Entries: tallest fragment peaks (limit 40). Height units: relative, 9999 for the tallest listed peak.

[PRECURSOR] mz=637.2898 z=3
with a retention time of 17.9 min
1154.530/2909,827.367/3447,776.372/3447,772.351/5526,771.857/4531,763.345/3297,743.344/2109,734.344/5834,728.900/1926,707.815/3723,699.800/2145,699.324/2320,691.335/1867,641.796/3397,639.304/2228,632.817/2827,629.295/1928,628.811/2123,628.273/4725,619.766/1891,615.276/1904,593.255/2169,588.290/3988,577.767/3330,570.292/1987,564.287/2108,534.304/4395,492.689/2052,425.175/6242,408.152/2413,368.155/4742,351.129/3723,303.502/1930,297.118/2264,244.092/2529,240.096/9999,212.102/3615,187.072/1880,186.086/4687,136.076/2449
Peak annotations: {"y6": 639.304, "y7": 776.372, "y13^2": 707.815, "y14^2": 743.344, "y15^2": 771.857, "b2": 240.096, "b3": 368.155, "b4": 425.175, "y2-H2O": 186.086, "y2-NH3": 187.072, "y3-NH3": 244.092, "y14-H2O^2": 734.344, "y15-NH3^2": 763.345, "y16-NH3^2": 827.367, "b3-NH3": 351.129, "b4-NH3": 408.152, "a2": 212.102}
Shortlist:
- [Gln->pyro-Glu]-QQQGAGSEHIDHHIQGQG [strong]
Modified residues: cyclisation to pyroglutamate on the N-terminus | Formula: C78H116N28O29 | Error: +0.7 ppm | Explained intensity: 52% | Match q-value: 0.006 | Source protein: Drebrin-like protein (DBNL, Q9UJU6) | Residues: 351-368

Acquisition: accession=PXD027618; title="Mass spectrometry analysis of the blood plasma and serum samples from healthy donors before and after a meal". The material is from Homo sapiens. Sample details: material: blood serum; clinical group: healthy; extract: endogenous peptides (below 10 kDa ultrafiltrate, C18 desalted). There was no protease digestion in this experiment. Instrument of acquisition: Q Exactive HF.